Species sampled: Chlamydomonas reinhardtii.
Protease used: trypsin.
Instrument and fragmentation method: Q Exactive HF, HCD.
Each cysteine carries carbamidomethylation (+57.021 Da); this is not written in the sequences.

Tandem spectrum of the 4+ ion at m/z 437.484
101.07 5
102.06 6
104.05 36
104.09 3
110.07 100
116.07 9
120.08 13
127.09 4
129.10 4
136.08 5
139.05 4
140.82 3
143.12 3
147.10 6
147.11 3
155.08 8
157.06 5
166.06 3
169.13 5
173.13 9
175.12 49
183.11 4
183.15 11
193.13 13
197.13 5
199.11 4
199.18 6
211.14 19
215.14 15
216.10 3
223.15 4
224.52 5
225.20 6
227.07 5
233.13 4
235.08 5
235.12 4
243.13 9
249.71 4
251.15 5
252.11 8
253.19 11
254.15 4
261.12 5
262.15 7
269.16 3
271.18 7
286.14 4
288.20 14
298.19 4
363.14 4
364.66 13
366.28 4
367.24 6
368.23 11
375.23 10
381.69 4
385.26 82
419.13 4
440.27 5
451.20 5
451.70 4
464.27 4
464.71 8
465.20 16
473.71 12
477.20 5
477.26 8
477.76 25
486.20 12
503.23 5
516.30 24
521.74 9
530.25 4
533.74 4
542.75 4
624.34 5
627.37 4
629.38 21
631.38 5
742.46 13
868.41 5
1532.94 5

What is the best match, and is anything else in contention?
{"NENHPYLHLLMPLR": "firm, 99%"}

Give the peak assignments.
imm E: 102.06
imm M: 104.05
imm H: 110.07
imm Y: 136.08
y_1: 175.12
int PL-CO: 183.15
y_3²⁺: 193.13
int PL: 211.14
a_2: 216.10
int LH-CO: 223.15
b_2-NH3: 227.07
int PY-CO: 233.13
int HP: 235.12
int LH: 251.15
int NH: 252.11
int PY: 261.12
y_2-NH3: 271.18
y_2: 288.20
y_3-NH3: 368.23
y_3: 385.26
y_7²⁺: 440.27
b_8²⁺: 503.23
y_4: 516.30
y_5: 629.38
y_6: 742.46

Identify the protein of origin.
Ion transport domain-containing protein (CHLRE_02g112200v5, A0A2K3E314), residues 2271 to 2284.

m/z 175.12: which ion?
The signal at m/z 175.12 is annotated y_1: the last residue (R), charge 1+.

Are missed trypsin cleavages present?
It has none.